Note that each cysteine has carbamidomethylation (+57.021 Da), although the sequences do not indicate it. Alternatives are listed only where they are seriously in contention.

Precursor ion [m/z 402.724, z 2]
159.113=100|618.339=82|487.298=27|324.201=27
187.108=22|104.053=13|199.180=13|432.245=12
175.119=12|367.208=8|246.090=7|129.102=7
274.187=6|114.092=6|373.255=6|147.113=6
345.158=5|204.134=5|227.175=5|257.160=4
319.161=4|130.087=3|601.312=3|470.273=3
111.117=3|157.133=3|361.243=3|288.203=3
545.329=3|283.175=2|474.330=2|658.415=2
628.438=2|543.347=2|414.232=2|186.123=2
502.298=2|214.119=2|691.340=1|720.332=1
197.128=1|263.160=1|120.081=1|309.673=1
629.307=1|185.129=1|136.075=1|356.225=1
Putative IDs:
* SVMNVVR: 99%
Modified residues: none
Elemental formula: C33H61N11O10S
Share of listed intensity explained: 69%
Protein: Interferon-induced GTP-binding protein Mx2 (MX2, P20592)
Protein positions: 306-312
Taxon: Homo sapiens
Stretches of unproven order: S1-V2
Peak annotations: 175.12 y1, 274.19 y2, 373.26 y3, 487.30 y4, 618.34 y5, 309.67 y5++, 187.11 b2, 257.16 y2-NH3, 356.23 y3-NH3, 470.27 y4-NH3, 601.31 y5-NH3, 159.11 a2, 186.12 int. NV-CO, 214.12 int. NV, 246.09 int. MN, 345.16 int. VMN, 104.05 immonium M

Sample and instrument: Species of origin: Homo sapiens. Sample conditions: strain: HUVEC; material: endothelial cell lysate immunoprecipitate; genotype: p130Cas 15F mutant overexpression; treatment: VEGF; time: 30 min; extract: p130Cas IP; method: nanoLC-MS/MS Q Exactive, label-free DDA. The enzyme used for digestion was trypsin. Peptide fragmentation: HCD.